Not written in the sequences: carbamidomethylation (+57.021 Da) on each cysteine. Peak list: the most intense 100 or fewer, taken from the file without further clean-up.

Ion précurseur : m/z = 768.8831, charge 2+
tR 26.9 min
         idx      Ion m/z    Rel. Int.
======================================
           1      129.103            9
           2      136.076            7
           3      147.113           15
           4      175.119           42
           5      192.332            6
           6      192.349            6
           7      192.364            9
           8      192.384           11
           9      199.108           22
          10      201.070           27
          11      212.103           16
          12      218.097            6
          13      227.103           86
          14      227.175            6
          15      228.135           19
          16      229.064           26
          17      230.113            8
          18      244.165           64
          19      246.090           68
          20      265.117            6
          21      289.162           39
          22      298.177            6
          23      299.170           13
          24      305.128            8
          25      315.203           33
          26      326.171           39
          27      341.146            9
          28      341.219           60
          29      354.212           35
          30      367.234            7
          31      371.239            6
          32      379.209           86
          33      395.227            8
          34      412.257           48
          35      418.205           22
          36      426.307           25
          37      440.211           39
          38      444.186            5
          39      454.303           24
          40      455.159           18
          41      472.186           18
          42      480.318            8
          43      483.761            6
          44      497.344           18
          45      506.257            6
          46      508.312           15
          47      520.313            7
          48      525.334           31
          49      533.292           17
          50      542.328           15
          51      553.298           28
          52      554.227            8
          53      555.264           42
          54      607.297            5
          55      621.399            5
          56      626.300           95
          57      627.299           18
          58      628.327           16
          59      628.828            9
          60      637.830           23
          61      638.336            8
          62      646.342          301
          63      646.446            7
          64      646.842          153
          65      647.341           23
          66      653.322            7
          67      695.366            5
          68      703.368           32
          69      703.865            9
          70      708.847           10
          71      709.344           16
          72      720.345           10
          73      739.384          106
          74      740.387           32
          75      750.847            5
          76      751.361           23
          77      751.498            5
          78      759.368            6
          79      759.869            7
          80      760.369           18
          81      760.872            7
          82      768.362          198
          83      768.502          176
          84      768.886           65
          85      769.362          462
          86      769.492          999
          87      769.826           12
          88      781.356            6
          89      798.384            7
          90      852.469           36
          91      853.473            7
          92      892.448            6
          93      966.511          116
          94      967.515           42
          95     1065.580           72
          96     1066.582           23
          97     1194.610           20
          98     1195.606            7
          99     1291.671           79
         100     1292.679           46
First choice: MNPEVNIIAHENR (99%)
PTMs: none | Theoretical neutral mass: 1535.7515 Da | Explained intensity: 44% | From protein: E1 ubiquitin-activating enzyme (PSYICH_LOCUS677, A0A9P0CED6) | Precursor neutral mass: 1535.752 Da
Explained peaks:
- y11²⁺, 646.342
- y11²⁺+i, 646.842
- y8, 966.511
- y6, 739.384
- y5, 626.300
- internal PE, 227.103
- y11, 1291.671
- y9, 1065.580
- b2, 246.090
- parent²⁺, 768.886
- internal NII, 341.219
- internal NIIA, 412.257
- y11+i, 1292.679
- y1, 175.119
- y8+i, 967.515
- y4, 555.264
- internal NPEV, 440.211
- y2, 289.162
- internal PEV, 326.171
- y7, 852.469
- y6+i, 740.387
- y12²⁺, 703.368
- internal PEVNI, 553.298
- b2-NH3, 229.064
- y11-NH3²⁺, 637.830
- y9+i, 1066.582
- y11²⁺+2i, 647.341
- internal PE-CO, 199.108
- y3, 418.205
- internal NI, 228.135
- parent-NH3²⁺, 760.369
- b4-NH3, 455.159
- b4, 472.186
- y5+i, 627.299
- y9²⁺, 533.292
- internal NP, 212.103
- y12²⁺+i, 703.865
- internal NPE, 341.146
- b5-NH3, 554.227
- y11-NH3²⁺+i, 638.336
- b7, 798.384
- y7+i, 853.473
- parent-NH3²⁺+i, 760.872
- y8²⁺, 483.761
- b7-NH3, 781.356
- a2, 218.097
- internal II, 227.175

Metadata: Sample origin: Psylliodes chrysocephalus. The sample was digested using trypsin. Instrument and fragmentation method: Q Exactive, HCD.